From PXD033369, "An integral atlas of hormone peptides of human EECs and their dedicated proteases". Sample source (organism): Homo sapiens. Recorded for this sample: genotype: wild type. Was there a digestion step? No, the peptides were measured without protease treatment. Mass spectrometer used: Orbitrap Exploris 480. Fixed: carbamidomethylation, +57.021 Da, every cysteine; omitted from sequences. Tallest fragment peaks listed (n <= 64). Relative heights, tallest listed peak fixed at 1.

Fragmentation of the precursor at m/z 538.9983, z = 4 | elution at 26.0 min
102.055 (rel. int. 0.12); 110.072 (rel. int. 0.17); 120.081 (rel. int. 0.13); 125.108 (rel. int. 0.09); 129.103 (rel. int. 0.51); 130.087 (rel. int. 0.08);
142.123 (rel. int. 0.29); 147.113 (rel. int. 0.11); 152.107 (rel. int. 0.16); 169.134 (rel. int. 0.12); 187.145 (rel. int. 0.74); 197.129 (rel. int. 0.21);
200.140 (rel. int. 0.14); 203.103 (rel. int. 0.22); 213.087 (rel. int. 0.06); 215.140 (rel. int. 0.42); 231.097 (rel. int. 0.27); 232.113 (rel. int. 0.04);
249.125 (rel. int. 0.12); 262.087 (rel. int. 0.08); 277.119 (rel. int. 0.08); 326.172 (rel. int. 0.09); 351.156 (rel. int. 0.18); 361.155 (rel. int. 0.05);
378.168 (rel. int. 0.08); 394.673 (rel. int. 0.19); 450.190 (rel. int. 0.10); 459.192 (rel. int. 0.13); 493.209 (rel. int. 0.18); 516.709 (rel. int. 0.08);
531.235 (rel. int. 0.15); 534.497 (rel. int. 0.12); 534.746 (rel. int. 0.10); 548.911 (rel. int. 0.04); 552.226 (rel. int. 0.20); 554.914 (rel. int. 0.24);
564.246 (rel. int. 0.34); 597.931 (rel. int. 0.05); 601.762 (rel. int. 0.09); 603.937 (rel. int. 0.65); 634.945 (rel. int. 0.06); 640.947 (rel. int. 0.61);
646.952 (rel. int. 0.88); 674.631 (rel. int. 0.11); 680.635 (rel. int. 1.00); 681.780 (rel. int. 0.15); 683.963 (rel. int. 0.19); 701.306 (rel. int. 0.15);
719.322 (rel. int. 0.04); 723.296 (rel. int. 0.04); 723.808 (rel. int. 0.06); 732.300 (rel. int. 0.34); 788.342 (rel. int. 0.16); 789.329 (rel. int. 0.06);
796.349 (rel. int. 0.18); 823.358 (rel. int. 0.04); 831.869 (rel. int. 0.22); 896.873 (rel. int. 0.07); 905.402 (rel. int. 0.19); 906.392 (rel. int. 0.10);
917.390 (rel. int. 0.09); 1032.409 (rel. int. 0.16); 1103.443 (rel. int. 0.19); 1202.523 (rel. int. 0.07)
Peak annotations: y1 +K at 147.113 | y4 +GCE at 493.209 | y5 +A at 564.246 | y6 +H at 701.306 | y6++ at 351.156 | y7 +S at 788.342 | y7++ at 394.673 | y8 +E at 917.390 | y8++ at 459.192 | y9 +D at 1032.409 | y9++ at 516.709 | y10 +A at 1103.443 | y10++ at 552.226 | y11 +V at 1202.523 | y11++ at 601.762 | y12++ +C at 681.780 | y13++ +T at 732.300 | y14++ +K at 796.349 | y14+++ at 531.235 | y15++ +A at 831.869 | y15+++ at 554.914 | y16++ +F at 905.402 | y16+++ at 603.937 | y17+++ +E at 646.952 | y18+++ +T at 680.635 | b2 +LT at 215.140 | y1-H2O at 129.103 | y1-NH3 at 130.087 | y8-H2O++ at 450.190 | y13-H2O++ at 723.296 | y15-NH3++ at 823.358 | b2-H2O at 197.129 | b3-H2O at 326.172 | a2 at 187.145 | precursor-H2O++++ at 534.497 | precursor-NH3++++ at 534.746 | internal-AK at 200.140 | internal-TE-CO at 203.103 | internal-TE-H2O at 213.087 | internal-TE at 231.097 | internal-EF-CO at 249.125 | internal-TC at 262.087 | internal-EF at 277.119 | internal-TCV at 361.155 | internal-TEF at 378.168 | E immonium at 102.055 | H immonium at 110.072 | F immonium at 120.081
Leading candidate: LTEFAKTCVADESHAGCEK
Match confidence: confident, 99%
PTMs: only the fixed ones | Theoretical neutral mass: 2151.9565 Da | Precursor error: +3.5 ppm | Cleavages seen: 16 of 18 | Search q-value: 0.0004 | Precursor neutral mass: 2151.964 Da | Order not fixed by the main ion series: G16-E18